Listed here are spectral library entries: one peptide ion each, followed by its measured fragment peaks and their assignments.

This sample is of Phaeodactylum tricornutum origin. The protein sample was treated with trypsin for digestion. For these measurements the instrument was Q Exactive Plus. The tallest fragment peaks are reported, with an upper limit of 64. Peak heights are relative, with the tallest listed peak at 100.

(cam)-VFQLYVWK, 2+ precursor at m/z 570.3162
84.045  3 imm(Q-17)
84.081  24 imm(K-17)
86.097  22 imm(L/I)
101.071  4 imm(Q)
110.071  2
120.081  22 imm(F)
129.102  100 a1
130.065  2
130.086  4 y1-17
132.081  4
136.076  8 imm(Y)
143.118  4
147.113  8 y1
159.091  9 imm(W)
165.102  2
171.113  2
175.086  2
175.118  5
185.165  3
187.086  2
203.154  3
214.154  2 int QL-28
231.148  7
235.107  11
242.149  5 int QL
255.148  2
259.143  2
263.102  3
263.138  2 int YV
272.176  2
276.134  7 int FQ
276.170  24 a2
277.152  4 int LY
286.154  2 b2-18
288.170  3
304.164  5 b2
316.164  3 y2-17
333.191  20 y2
376.224  2 int LYV
387.200  3
388.183  2
389.218  6 int FQL
405.212  8 int QLY
432.217  3 b3
432.258  5 y3
459.260  2
486.269  2
487.255  2
504.280  2 int QLYV
524.286  2
545.309  3 b4
552.281  2 int FQLY
564.287  2
595.323  5 y4
651.347  1
679.314  2
708.405  6 y5
775.406  2
778.379  1
818.451  2
819.436  5 y6-17
836.462  5 y6
918.503  2
983.533  5 y7
ID confidence: good